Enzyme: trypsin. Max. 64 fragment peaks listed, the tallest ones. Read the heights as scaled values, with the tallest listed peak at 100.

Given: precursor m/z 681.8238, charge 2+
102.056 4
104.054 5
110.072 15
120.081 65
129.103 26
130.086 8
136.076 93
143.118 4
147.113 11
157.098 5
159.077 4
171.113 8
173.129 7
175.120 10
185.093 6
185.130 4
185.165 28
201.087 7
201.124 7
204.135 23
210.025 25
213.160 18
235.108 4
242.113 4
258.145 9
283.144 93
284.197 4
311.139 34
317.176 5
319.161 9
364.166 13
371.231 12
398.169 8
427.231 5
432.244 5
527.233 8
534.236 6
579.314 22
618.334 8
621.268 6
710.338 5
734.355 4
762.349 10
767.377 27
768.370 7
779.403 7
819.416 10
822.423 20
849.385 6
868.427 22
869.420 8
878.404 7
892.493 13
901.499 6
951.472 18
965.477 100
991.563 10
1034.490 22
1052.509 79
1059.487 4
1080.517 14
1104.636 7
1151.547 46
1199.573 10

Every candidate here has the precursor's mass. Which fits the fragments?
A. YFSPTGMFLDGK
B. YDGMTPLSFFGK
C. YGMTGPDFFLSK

YFSPTGMFLDGK, listed as A.

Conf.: firm, 99%
Fragment matches:
965.477: y9
283.144: a2
136.076: imm. Y
1052.509: y10
120.081: imm. F
311.139: b2
767.377: y7
129.103: y1-H2O
204.135: y2
579.314: y5
868.427: y8
1034.490: y10-H2O
147.113: y1
1199.573: y11
319.161: y3
130.086: y1-NH3
398.169: b3
185.093: internal-SP
534.236: internal-PTGMF
157.098: internal-SP-CO
432.244: y4
104.054: imm. M
159.077: internal-TG
235.108: internal-FS
Probably co-isolated: VIAEEGFGSLWR (2+), giving y1 175.120, b2 213.160, b3 284.197, y5 618.334, y7 822.423, y8 951.472, y9 1080.517, y10 1151.547